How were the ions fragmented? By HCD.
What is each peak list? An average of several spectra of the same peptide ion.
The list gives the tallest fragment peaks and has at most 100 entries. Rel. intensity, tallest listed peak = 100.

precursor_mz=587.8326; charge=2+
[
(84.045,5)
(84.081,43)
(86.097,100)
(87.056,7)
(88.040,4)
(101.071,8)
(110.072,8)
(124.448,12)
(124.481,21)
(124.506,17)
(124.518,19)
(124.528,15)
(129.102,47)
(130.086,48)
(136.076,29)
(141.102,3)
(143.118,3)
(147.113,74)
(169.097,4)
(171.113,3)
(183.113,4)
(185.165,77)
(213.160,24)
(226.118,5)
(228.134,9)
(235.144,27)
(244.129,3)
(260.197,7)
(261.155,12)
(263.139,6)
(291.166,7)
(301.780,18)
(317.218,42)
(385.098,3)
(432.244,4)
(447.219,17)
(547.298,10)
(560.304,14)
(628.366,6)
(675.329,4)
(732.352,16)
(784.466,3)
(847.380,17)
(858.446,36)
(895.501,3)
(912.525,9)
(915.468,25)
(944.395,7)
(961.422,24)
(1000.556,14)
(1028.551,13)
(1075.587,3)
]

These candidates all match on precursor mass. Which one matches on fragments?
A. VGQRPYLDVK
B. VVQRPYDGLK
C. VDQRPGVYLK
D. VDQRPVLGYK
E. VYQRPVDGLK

E, which is VYQRPVDGLK. b and y ions matched: 3 for A, 8 for B, 5 for C, 3 for D and 13 for E.

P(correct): 99%
Identified fragments:
84.045: imm Q-NH3
84.081: imm K-NH3
86.097: imm L/I
88.040: imm D
101.071: imm Q
129.102: y_1-H2O+
130.086: y_1-NH3+
136.076: imm Y
143.118: int. GL-CO
147.113: y_1+
171.113: int. GL
235.144: a_2+
260.197: y_2+
263.139: b_2+
317.218: y_3+
432.244: y_4+
547.298: b_4+
628.366: y_6+
784.466: y_7+
858.446: b_7+
895.501: y_8-NH3+
912.525: y_8+
915.468: b_8+
1000.556: a_9+
1028.551: b_9+
1075.587: y_9+